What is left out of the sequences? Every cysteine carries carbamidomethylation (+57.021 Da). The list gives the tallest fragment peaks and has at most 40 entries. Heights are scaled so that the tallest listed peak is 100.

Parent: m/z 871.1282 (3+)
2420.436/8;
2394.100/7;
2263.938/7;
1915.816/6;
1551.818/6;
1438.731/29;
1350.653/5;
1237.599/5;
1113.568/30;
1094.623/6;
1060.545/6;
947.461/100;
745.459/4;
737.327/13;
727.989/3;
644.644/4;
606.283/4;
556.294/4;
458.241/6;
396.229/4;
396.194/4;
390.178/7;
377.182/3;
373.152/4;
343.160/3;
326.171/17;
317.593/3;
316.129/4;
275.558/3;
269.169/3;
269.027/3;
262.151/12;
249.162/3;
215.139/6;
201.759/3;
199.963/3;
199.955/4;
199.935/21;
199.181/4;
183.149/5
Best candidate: LLYIHPDNFPLDILPIMTQDSR
Certainty: very likely, 90%
Competing matches: -
Formula: C120H187N29O34S
Calculated mass: 2610.3516 Da
Explained intensity: 59%
Backbone bonds with an ion: 7 of 21
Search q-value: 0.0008
Observed mass: 2610.363 Da
Fragment ions: 199.181 -> a2, 262.151 -> y2, 326.171 -> internal PLD, 606.283 -> y5, 737.327 -> y6, 947.461 -> y8, 1060.545 -> y9, 1113.568 -> b9, 1438.731 -> b12, 1551.818 -> b13

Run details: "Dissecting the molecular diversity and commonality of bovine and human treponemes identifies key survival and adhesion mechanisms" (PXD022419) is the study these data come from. Protein digestion was performed with trypsin. Spectra were acquired on Q Exactive.